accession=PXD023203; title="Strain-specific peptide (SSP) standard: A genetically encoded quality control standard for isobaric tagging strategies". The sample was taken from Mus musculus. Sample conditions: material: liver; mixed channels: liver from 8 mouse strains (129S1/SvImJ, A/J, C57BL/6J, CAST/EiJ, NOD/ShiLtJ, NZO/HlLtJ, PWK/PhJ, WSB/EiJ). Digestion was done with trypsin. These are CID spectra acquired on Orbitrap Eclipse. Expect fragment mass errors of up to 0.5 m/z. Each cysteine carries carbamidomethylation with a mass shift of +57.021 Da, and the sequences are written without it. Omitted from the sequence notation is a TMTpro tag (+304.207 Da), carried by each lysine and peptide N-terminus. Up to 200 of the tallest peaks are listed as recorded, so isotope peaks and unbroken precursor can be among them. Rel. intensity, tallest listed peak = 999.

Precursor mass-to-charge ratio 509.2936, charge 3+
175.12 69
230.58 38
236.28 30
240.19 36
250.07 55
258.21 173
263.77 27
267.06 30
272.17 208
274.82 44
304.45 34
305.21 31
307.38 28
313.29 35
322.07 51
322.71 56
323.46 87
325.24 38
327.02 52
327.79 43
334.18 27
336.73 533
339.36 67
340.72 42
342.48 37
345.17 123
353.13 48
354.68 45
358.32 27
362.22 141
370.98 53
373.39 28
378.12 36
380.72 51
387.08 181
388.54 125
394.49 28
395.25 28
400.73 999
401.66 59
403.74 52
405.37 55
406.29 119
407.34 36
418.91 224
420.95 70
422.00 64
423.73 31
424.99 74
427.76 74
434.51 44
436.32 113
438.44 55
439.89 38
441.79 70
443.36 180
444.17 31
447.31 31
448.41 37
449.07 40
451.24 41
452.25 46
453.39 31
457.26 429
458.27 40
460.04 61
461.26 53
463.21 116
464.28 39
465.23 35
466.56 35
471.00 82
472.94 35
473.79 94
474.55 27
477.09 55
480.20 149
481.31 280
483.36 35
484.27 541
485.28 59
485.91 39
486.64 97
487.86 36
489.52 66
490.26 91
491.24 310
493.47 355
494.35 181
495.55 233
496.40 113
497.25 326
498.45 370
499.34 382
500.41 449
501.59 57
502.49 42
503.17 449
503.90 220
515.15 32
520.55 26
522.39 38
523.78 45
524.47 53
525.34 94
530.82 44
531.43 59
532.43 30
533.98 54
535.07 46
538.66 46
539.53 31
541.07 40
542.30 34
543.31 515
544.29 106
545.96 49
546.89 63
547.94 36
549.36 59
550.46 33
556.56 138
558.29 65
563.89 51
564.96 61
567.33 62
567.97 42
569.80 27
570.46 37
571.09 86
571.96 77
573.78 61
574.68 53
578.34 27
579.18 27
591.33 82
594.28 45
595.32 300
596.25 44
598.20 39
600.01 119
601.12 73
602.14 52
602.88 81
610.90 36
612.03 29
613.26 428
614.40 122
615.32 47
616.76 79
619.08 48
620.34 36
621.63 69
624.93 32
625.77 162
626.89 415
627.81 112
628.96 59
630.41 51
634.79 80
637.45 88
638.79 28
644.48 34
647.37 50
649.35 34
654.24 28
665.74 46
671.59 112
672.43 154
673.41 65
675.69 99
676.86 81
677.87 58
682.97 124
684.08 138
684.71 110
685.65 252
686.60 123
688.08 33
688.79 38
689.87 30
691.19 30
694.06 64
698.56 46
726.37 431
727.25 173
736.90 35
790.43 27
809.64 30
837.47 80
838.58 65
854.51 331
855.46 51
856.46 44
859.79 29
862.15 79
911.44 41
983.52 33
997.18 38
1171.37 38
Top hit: THEQLT(fo)PLVR - 0.90
Mods: formylation on T6 | Elemental formula: C61[13C]7H113N17[15N]2O20 | Monoisotopic mass: 1524.8585 Da | Explained intensity: 33% | Cleavages seen: 9 of 9 | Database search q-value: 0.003 | Source protein: Apolipoprotein A-II (Apoa2, P09813) | Protein positions: 68-77 | Taxon: Mus musculus | Stretches of unproven order: none
Annotation: 175.12 -> y1 +R; 387.08 -> y3 +LV; 484.27 -> y4 +P; 613.26 -> y5 +T(fo); 726.37 -> y6 +L; 854.51 -> y7 +Q; 983.52 -> y8 +E; 406.29 -> b1 +T; 543.31 -> b2 +H; 272.17 -> b2²⁺; 672.43 -> b3 +E; 336.73 -> b3²⁺; 400.73 -> b4²⁺ +Q; 457.26 -> b5²⁺ +L; 626.89 -> b8²⁺ +T(fo)PL; 525.34 -> b2-H2O; 503.17 -> precursor-H2O³⁺; 407.34 -> b1 iso1; 485.28 -> y4 iso1; 544.29 -> b2 iso1; 614.40 -> y5 iso1; 673.41 -> b3 iso1; 727.25 -> y6 iso1; 855.46 -> y7 iso1